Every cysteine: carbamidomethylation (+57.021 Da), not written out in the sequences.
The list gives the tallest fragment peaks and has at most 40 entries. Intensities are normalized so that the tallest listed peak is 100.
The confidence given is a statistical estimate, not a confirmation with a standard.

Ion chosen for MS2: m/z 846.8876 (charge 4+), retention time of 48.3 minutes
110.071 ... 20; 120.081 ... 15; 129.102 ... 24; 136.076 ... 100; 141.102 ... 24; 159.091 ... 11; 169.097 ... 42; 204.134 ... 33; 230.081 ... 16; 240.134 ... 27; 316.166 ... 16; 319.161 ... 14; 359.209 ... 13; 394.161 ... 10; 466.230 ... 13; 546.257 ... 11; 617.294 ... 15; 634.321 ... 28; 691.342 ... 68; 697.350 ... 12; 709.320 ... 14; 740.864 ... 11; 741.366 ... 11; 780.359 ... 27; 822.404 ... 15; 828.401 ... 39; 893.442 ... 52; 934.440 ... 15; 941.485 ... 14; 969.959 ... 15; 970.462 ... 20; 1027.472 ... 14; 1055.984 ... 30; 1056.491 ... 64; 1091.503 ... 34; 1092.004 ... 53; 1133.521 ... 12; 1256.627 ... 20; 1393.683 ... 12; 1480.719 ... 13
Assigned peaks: 204.134 y2 +GK, 319.161 y3 +D, 466.230 y4 +F, 634.321 y6 +PA, 691.342 y7 +G, 828.401 y8 +H, 941.485 y9 +L, 1256.627 y12 +SDI, 1393.683 y13 +H, 697.350 y13^2, 1480.719 y14 +S, 740.864 y14^2, 934.440 y17^2 +NSW, 969.959 y18^2 +A, 1027.472 y19^2 +D, 1055.984 y20^2 +G, 1091.503 y21^2 +A, 169.097 b2 +AP, 240.134 b3 +A, 617.294 b6 +FTE, 780.359 b7 +Y, 893.442 b8 +L, 129.102 y1-H2O, 141.102 a2, 316.166 int. PAF, 394.161 int. TEY, 546.257 int. PAFTE, 709.320 int. PAFTEY, 110.071 immonium H, 120.081 immonium F, 136.076 immonium Y, 159.091 immonium W, 741.366 y14^2+i, 970.462 y18^2+i, 1056.491 y20^2+i, 1092.004 y21^2+i
Best match: APAFTEYLYM[+15.9949]AGDANSWSHSDILHGPAFDGK
ID confidence: confident
PTMs: oxidation on M10; Chemical formula: C153H214N38O48S; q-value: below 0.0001; Precursor neutral mass: 3383.521 Da; Stretches of unproven order: A1-P2, F4-E6, Y9-M10, N15-W17, S20-I22, P26-A27, G30-K31

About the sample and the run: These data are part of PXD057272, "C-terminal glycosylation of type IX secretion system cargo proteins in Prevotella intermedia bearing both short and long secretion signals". The sample material stems from Prevotella intermedia ATCC 25611 = DSM 20706. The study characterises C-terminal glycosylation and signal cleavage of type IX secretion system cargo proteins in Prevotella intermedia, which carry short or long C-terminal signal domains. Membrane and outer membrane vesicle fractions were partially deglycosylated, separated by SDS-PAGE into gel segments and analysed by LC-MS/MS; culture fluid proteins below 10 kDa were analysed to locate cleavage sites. The sample: strain: ATCC 25611; medium: brain-heart infusion and tryptic soy broth with hemin, vitamin K and cysteine; time: 24 h growth. Digestion enzyme: trypsin. The experiment used Orbitrap Fusion Lumos as its mass spectrometer.